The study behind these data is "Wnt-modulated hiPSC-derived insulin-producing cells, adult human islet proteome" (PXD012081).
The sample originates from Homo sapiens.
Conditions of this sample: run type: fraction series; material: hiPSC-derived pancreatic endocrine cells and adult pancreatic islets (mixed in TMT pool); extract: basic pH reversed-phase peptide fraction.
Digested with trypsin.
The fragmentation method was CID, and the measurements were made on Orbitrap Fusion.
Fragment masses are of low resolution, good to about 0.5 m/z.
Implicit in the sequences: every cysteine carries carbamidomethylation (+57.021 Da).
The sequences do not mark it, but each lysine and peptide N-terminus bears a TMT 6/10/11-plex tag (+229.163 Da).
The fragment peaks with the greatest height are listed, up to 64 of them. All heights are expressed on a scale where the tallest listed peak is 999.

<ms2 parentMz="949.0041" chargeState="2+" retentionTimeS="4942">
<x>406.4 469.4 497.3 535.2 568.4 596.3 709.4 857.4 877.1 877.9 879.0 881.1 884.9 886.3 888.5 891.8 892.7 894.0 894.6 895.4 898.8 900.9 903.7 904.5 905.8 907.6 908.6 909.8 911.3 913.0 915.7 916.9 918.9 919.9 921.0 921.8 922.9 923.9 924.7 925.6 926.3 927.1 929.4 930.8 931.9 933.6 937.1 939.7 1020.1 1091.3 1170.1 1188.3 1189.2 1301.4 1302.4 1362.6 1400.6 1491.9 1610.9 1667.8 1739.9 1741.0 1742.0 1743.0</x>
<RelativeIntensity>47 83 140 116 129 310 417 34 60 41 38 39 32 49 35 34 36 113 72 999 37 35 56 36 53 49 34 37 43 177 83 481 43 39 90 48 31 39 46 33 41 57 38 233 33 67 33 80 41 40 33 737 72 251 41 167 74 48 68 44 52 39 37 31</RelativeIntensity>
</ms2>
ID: GPLVLPAGGGAQDESGSR
Confidence in the match: 0.90
Modifications: only the fixed ones | Precursor error: +1.7 ppm | Matched intensity: 40% | Cleavages seen: 5 of 17 | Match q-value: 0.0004 | From protein: PWWP domain-containing DNA repair factor 3A (PWWP3A, Q2TAK8) | Residues: 188-205 | Taxon: Homo sapiens | Measured neutral mass: 1895.994 Da
Fragment ions: y13 = 1188.3 | b5 = 709.4 | b4 = 596.3 | y14 = 1301.4 | b13 = 1362.6 | b3 = 497.3 | a4 = 568.4 | y5 = 535.2 | a3 = 469.4 | precursor-18^2 = 939.7 | y15 = 1400.6 | y13 iso1 = 1189.2 | y17 = 1610.9 | y14 iso1 = 1302.4